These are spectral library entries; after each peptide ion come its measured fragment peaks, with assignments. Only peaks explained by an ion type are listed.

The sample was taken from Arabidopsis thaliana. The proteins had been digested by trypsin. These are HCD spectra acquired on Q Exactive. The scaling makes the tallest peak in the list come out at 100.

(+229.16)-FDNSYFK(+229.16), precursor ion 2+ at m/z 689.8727
230.17  100 "intact tag" | 349.24  17 "a1+" | 376.27  45 "y1+" |
377.24  19 "b1+" | 492.26  62 "b2+" | 523.34  41 "y2+" |
606.31  20 "b3+" | 665.35  11 "a4+" | 680.86  10 "prec-H2O++" |
681.36  27 "prec-NH3++" | 686.41  22 "y3+" | 693.34  28 "b4+" |
773.44  19 "y4+" | 828.41  15 "a5+" | 856.40  32 "b5+" |
870.46  7 "y5-NH3+" | 887.48  47 "y5+" | 985.48  5 "y6-NH3+" |
1002.51  30 "y6+"
Conf.: 0.99